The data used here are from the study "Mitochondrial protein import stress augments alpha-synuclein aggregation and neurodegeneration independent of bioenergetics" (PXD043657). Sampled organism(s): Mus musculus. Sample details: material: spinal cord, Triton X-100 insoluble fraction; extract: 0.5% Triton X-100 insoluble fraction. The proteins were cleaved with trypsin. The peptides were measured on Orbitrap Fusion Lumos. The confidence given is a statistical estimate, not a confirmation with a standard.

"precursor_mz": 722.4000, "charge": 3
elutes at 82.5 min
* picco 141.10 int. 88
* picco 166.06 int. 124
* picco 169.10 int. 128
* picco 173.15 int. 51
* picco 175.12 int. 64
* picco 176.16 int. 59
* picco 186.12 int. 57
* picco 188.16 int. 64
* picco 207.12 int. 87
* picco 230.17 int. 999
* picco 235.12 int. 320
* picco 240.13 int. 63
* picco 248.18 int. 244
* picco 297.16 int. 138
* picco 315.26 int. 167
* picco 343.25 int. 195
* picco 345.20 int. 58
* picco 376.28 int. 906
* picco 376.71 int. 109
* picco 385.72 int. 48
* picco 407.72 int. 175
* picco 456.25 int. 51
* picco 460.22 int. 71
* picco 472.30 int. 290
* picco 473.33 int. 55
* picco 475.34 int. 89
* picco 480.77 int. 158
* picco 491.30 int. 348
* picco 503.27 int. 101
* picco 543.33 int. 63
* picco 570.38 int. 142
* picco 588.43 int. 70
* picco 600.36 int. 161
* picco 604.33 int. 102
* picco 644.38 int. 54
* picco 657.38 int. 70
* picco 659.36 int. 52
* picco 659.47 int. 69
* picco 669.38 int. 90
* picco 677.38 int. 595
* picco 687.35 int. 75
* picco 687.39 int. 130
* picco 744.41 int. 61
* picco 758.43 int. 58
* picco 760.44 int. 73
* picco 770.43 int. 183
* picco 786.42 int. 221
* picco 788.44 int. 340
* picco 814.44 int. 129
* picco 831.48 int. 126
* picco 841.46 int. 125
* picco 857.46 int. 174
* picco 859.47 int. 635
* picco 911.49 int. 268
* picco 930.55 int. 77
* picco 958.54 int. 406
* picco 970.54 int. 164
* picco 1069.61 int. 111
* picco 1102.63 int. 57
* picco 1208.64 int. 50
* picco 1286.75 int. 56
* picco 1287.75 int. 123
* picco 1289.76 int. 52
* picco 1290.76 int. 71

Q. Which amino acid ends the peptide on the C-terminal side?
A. The residue is lysine (K).

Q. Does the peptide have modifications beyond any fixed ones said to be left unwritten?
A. Yes, record a TMT 6/10/11-plex tag on the N-terminus and a TMT 6/10/11-plex tag on K15.

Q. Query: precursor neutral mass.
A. The m/z less the proton mass (1.00728), all multiplied by 3, is 2164.178 Da.

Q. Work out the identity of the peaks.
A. 376.28 = y1 +K(+229.16); 491.30 = y2 +D; 677.38 = y3 +W; 814.44 = y4 +H; 407.72 = y4++; 911.49 = y5 +P; 456.25 = y5++; 604.33 = y8++ +PAQ; 343.25 = b1 +(+229.16)-L; 472.30 = b2 +E; 600.36 = b3 +Q; 687.39 = b4 +S; 788.44 = b5 +T; 859.47 = b6 +A; 958.54 = b7 +V; 669.38 = b4-H2O; 770.43 = b5-H2O; 841.46 = b6-H2O; 315.26 = a1; 760.44 = a5; 831.48 = a6; 930.55 = a7; 141.10 = int(PA-CO); 169.10 = int(PA); 207.12 = int(PH-CO); 235.12 = int(PH); 297.16 = int(PAQ); 230.17 = whole tag

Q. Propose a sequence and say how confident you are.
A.
#1 (+229.16)-LEQSTAVPAQPHWDK(+229.16) - 0.99

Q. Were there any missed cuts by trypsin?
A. Missed sites: 0.

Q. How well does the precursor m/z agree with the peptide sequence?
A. The deviation from the calculated m/z of 722.3967 is +4.6 ppm.